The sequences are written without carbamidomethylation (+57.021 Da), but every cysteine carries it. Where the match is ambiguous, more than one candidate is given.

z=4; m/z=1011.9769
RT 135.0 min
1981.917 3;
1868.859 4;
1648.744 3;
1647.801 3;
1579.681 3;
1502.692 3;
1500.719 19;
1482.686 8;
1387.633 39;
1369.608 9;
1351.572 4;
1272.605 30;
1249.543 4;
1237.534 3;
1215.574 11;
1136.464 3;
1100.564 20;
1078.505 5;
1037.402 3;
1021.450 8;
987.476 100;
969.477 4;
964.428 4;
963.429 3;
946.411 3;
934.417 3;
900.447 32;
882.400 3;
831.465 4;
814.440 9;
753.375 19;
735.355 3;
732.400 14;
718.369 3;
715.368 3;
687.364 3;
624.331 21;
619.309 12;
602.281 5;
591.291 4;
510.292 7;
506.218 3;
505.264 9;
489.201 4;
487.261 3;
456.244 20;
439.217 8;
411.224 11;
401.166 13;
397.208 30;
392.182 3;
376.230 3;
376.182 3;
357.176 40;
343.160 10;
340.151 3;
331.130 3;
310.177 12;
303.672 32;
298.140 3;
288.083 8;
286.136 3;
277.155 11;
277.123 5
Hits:
1) LNEVYLVESEFEKDGDLSENSFLDGDISFENLSYK	99%
Molecular formula: C180H266N40O66 | Intensity explained: 80% | Backbone bonds with an ion: 19 of 34 | Protein: Peptide cleavage/export ABC transporter (IGS65_006450, A0AAX1K0V4) | Residues: 502-536 | Species: Streptococcus mutans | Measured neutral mass: 4043.878 Da
Labelled peaks: y(8) 987.48, b(3) 357.18, y(12) 1387.63, y(7) 900.45, y(11) 1272.61, y(3) 397.21, y(5) 624.33, y(9) 1100.56, b(4) 456.24, y(6) 753.38, y(13) 1500.72, b(6) 732.40, internal-DGDL 401.17, y(2) 310.18, b(5) 619.31, y(10) 1215.57, internal-YL 277.16, internal-NEV 343.16, b(7)-NH3 814.44, internal-EVYL 505.26, y(12)-H2O 1369.61, internal-DGD 288.08, b(4)-NH3 439.22, y(13)-H2O 1482.69, y(4) 510.29, b(5)-NH3 602.28, b(7) 831.47, y(8)-H2O 969.48, b(3)-NH3 340.15, internal-EVY 392.18, b(16)(2+) 934.42, y(29)-NH3(2+) 1648.74, b(6)-NH3 715.37, y(14) 1647.80, y(6)-H2O 735.36

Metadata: The origin of the sample is Streptococcus mutans serotype C. The sample: material: cytoplasmic membrane; medium: Terleckyj defined medium; genotype: wild type. Protein cleavage by trypsin. Measurements were performed with Q Exactive HF as the instrument.